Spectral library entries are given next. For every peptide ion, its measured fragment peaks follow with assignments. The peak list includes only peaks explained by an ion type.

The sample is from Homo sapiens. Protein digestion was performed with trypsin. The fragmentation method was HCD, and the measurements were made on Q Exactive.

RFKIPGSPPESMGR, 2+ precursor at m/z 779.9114
112.087 5 immonium R-NH3
157.108 9 y1-H2O
175.119 13 y1
415.244 10 b3-NH3
450.211 20 y4
517.359 6 a4
528.328 5 b4-NH3
545.353 12 b4
664.343 5 b12 2+
768.448 5 b7-H2O
770.904 20 precursor-H2O 2+
771.396 100 precursor-NH3 2+
773.357 11 y7
786.456 9 b7
997.437 6 y10-NH3
1014.465 54 y10
1109.608 18 b10
1127.549 6 y11
1255.640 5 y12
1384.694 5 b13
1402.714 18 y13
Probability correct: 0.99

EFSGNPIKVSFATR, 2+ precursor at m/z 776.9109
120.081 11 immonium F
175.119 21 y1
249.123 28 a2
259.104 16 b2-H2O
277.118 12 b2
346.139 9 b3-H2O
509.805 18 y9 2+
517.204 7 b5-H2O
581.303 43 y5
638.853 20 y12 2+
680.371 42 y6
712.387 7 y13 2+
712.888 8 y13 2+ 13C
767.903 27 precursor-H2O 2+
768.403 33 precursor-H2O 2+ 13C
808.465 40 y7
921.549 12 y8
955.495 8 b9-NH3
1018.602 100 y9
1042.521 43 b10-NH3
1132.643 7 y10
1189.663 8 y11
1276.699 13 y12
Probability correct: 0.99

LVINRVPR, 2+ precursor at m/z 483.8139
112.087 16 immonium R-NH3
175.119 44 y1
185.165 80 a2
213.160 42 b2
255.145 15 y2-NH3
272.172 20 y2
369.224 6 y6-NH3 2+
371.240 13 y3
377.738 17 y6 2+
427.271 17 y7 2+
474.808 8 precursor-H2O 2+
475.302 14 precursor-NH3 2+
510.313 7 y4-NH3
596.387 17 b5
624.357 40 y5-NH3
667.458 6 a6
695.457 16 b6
737.439 100 y6-NH3
754.467 15 y6
792.508 7 b7
836.507 22 y7-NH3
Probability correct: 0.99

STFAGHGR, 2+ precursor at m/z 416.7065
110.071 5 immonium H
120.081 91 immonium F
161.092 31 a2
171.076 9 b2-H2O
175.119 14 y1
189.087 22 b2
191.118 11 internal FA-CO
195.087 5 internal GH
213.614 10 y4 2+
219.113 5 internal FA
232.140 10 y2
249.133 15 y5 2+
318.144 20 b3-H2O
322.666 26 y6 2+
336.155 4 b3
352.172 4 y3-NH3
369.199 11 y3
373.190 6 y7 2+
409.192 5 y4-NH3
413.192 3 internal FAGH
426.220 73 y4
480.230 6 y5-NH3
497.257 100 y5
627.298 6 y6-NH3
644.324 92 y6
Probability correct: 0.99